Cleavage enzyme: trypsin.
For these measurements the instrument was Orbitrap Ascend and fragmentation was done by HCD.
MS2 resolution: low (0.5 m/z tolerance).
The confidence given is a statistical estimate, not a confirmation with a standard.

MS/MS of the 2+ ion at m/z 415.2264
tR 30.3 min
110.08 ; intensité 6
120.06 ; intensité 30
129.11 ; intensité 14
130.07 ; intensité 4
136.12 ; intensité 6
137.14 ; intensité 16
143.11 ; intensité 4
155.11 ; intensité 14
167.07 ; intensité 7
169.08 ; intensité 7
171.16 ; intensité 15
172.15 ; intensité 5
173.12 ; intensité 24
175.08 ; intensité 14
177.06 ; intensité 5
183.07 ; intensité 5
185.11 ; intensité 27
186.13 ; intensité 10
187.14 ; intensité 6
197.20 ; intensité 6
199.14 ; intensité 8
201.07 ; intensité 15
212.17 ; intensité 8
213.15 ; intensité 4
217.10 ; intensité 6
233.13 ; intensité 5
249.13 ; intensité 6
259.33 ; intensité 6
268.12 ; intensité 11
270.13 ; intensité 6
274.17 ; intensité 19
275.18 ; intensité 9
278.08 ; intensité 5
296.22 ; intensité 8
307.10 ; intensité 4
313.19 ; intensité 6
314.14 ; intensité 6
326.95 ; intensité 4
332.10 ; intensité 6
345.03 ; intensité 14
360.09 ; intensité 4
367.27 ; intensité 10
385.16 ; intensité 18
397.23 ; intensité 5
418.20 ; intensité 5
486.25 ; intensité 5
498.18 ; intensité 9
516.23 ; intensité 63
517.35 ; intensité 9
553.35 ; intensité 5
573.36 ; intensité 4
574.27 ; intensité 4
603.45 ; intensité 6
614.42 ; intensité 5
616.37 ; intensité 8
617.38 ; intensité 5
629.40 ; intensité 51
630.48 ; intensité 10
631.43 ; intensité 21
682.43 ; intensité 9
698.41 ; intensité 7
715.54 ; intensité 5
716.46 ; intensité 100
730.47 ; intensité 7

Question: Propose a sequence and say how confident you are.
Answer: ISIMAER(+10.01) (prob. 99%)

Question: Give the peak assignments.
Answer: y(6)+ at 716.46, y(4)+ at 516.23, y(5)+ at 629.40, y(1)+ at 185.11, a(2)+ at 173.12, y(3)+ at 385.16, b(2)+ at 201.07, y(3)-H2O+ at 367.27, y(5)+ isotope at 630.48, y(4)+ isotope at 517.35, y(4)-H2O+ or b(5)-H2O+ at 498.18, y(6)-H2O+ at 698.41, y(1)-H2O+ at 167.07, b(2)-H2O+ at 183.07

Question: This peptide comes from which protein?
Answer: Leucine-rich PPR motif-containing protein, mitochondrial (LRPPRC, P42704), residues 1237 to 1243.